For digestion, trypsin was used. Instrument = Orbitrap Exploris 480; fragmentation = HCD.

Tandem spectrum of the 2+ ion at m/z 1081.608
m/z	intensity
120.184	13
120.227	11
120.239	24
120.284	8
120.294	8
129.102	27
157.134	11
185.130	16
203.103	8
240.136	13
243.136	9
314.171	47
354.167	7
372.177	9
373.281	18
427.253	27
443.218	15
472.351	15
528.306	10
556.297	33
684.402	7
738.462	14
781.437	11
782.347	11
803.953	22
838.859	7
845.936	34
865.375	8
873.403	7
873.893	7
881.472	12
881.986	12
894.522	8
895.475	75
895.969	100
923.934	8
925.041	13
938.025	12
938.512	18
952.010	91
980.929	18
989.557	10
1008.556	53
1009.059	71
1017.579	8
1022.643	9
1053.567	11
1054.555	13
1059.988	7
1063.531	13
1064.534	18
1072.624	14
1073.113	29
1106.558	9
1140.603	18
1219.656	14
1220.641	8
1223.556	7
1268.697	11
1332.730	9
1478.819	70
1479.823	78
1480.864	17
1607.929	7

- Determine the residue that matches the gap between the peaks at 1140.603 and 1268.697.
  The peaks are 128.094 apart, matching lysine (K) with residue mass 128.095.

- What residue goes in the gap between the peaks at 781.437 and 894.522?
  A residue mass of 113.084, that of leucine or isoleucine (L/I), matches the observed gap of 113.085.

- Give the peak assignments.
  373.281 -> y3 +IIK, 472.351 -> y4 +V, 738.462 -> y6 +HE, 1053.567 -> y9 +EGE, 1140.603 -> y10 +S, 1268.697 -> y11 +K, 1478.819 -> y13 +PI, 803.953 -> y14(2+) +K, 925.041 -> y16(2+) +LE, 989.557 -> y17(2+) +E, 185.130 -> b2 +AI, 314.171 -> b3 +E, 427.253 -> b4 +L, 556.297 -> b5 +E, 684.402 -> b6 +K, 781.437 -> b7 +P, 894.522 -> b8 +I, 1022.643 -> b9 +K, 845.936 -> b15(2+), 895.475 -> b16(2+) +V, 952.010 -> b17(2+) +I, 1008.556 -> b18(2+) +I, 129.102 -> y1-H2O, 157.134 -> a2, 528.306 -> a5, 1073.113 -> prec-NH3(2+), 243.136 -> int IE, 354.167 -> int ELE-H2O, 372.177 -> int ELE, 895.969 -> b16(2+) M+1, 1009.059 -> b18(2+) M+1, 1479.823 -> y13 M+1

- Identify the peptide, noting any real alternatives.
  AIELEKPIKSEGEHEVIIK, probability 99%